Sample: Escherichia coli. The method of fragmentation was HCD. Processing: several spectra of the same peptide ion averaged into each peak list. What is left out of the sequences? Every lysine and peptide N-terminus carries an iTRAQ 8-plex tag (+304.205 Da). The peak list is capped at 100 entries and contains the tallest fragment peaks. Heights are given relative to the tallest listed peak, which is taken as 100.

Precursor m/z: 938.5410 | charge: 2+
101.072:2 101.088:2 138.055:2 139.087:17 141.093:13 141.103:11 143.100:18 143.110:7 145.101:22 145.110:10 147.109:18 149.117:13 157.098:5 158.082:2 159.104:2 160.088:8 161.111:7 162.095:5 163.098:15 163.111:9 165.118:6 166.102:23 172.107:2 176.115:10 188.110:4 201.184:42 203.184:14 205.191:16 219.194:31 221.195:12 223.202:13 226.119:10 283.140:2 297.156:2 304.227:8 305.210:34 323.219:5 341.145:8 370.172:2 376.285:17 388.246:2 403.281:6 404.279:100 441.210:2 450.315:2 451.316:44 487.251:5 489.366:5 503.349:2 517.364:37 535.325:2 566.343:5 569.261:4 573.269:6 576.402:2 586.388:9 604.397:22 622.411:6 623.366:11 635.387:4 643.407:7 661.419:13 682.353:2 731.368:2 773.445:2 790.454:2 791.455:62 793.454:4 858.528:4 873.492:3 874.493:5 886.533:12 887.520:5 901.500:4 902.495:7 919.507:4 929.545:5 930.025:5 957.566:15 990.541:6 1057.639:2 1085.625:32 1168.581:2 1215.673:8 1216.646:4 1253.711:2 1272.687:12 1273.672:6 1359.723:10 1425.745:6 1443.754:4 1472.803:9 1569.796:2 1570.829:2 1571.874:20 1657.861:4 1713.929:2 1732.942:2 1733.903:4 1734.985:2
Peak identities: {"immonium Q": 101.072, "internal PQ": 226.119, "internal GPQ": 283.140, "internal PQA": 297.156, "tag ion": 305.210, "internal PAGD": 341.145, "internal SGPQ": 370.172, "a1": 376.285, "b1": 404.279, "y1": 451.316, "a2": 489.366, "b2": 517.364, "y2": 566.343, "a3": 576.402, "b3-H2O": 586.388, "b3": 604.397, "y3": 623.366, "b4-H2O": 643.407, "b4": 661.419, "y5-H2O": 773.445, "y5": 791.455, "a6": 858.528, "b6": 886.533, "y6-H2O": 901.500, "y6-NH3": 902.495, "y6": 919.507, "parent-H2O^2": 929.545, "parent-NH3^2": 930.025, "b7": 957.566, "y7": 990.541, "a8": 1057.639, "b8": 1085.625, "y9": 1215.673, "b10": 1253.711, "y10": 1272.687, "y10+i": 1273.672, "y11": 1359.723, "b12": 1425.745, "y12": 1472.803}
Suggested sequence: VLSGPQAQPAGDK
Chance of being right: 0.99
Monoisotopic mass: 1875.0675 Da
Intensity explained: 53%
Bonds covered: 10 of 12
Order not fixed by the main ion series: P5-Q6, P9-A10